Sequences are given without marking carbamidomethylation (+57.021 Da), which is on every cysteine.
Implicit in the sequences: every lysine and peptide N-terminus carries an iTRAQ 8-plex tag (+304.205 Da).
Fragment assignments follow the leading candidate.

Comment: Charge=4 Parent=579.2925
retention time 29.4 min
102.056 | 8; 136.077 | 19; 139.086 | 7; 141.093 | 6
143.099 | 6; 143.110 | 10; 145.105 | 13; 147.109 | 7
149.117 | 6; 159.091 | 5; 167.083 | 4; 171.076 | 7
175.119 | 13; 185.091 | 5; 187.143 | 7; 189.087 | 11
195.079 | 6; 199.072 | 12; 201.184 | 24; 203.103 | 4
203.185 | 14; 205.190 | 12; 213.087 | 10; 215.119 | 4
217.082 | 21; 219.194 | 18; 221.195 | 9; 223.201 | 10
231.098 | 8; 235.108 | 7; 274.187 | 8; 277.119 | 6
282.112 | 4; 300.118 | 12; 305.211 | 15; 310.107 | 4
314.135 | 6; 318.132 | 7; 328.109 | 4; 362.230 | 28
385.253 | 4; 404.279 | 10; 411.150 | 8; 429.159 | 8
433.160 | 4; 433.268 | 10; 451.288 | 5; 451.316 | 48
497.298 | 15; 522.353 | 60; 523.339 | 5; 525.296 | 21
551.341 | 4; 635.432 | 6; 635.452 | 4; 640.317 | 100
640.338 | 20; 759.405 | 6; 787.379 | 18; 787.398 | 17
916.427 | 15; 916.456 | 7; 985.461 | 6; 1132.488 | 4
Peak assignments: y1 +K at 451.316; y2 +A at 522.353; y3 +I at 635.432; y5++ +ET at 433.268; b1 +G at 362.230; b2 +Y at 525.296; b3 +D at 640.317; b4 +F at 787.398; b5 +E at 916.427; b7 +SE at 1132.488; b6-H2O at 985.461; a2 at 497.298; int ES-CO at 189.087; int ES at 217.082; imm Y at 136.077; intact tag at 305.211
Putative peptide: GYDFESETDTETIAK, 99%
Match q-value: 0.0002
Source protein: glutamine--fructose-6-phosphate transaminase (isomerizing) (GFPT1, A0ABI7ZBA2)
Residues: 168-182
Taxon: Felis catus
Order not fixed by the main ion series: S6-E7, T8-T10, E11-T12

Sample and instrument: Organism(s): Felis catus. Sample conditions: time: 7 days post-infection. The proteins had been digested by trypsin. The peptides were measured on TripleTOF 5600.